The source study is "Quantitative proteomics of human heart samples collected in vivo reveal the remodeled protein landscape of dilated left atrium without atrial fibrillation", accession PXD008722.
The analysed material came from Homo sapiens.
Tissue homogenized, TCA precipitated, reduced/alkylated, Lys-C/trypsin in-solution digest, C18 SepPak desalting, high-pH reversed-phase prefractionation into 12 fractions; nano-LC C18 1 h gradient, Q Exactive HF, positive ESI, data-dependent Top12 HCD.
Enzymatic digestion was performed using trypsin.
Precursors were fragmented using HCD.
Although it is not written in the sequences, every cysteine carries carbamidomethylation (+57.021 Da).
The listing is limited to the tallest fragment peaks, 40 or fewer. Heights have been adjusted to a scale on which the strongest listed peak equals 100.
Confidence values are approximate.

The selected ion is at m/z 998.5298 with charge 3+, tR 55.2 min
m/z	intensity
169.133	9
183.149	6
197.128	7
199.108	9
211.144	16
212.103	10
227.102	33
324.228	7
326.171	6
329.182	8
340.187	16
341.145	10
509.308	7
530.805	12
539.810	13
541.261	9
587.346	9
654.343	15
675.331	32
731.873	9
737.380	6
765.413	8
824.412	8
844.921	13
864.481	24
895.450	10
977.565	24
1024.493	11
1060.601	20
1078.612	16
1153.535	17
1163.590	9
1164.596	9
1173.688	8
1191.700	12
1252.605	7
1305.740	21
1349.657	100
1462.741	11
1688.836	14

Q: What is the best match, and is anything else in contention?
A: LPIPESQVITINPELPVEEAAEDYAKK
Match confidence: very likely, 85%
Lower-ranked matches: PLIPESQVITINPELPVEEAAEDYAKK - long shot, 15%
The peaks leave doubt about the order of one residue pair.

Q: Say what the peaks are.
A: 169.133: PV-CO internal | 183.149: a2 | 197.128: PV internal | 199.108: PE-CO internal | 211.144: b2 | 212.103: NP internal | 227.102: PE internal | 324.228: b3 | 326.171: PVE internal | 329.182: TIN internal | 340.187: IPE internal | 341.145: NPE internal | 509.308: y4 | 541.261: PESQV internal | 654.343: PESQVI internal | 675.331: y12²⁺ | 731.873: y13²⁺ | 765.413: b7 | 824.412: y7 | 844.921: y15²⁺ | 864.481: b8 | 895.450: y8 | 977.565: b9 | 1024.493: y9 | 1060.601: b10-H2O | 1078.612: b10 | 1153.535: y10 | 1173.688: b11-H2O | 1191.700: b11 | 1252.605: y11 | 1305.740: b12 | 1349.657: y12 | 1462.741: y13 | 1688.836: y15

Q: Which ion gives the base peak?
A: You are looking at y12 at m/z 1349.657, which corresponds to the last 12 residues (PVEEAAEDYAKK), charge 1+.

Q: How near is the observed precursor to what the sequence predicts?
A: The theoretical value, m/z 998.5288, yields a relative error of +1.0 ppm.

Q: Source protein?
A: 6-phosphogluconolactonase (PGLS, O95336), residues 103 to 129.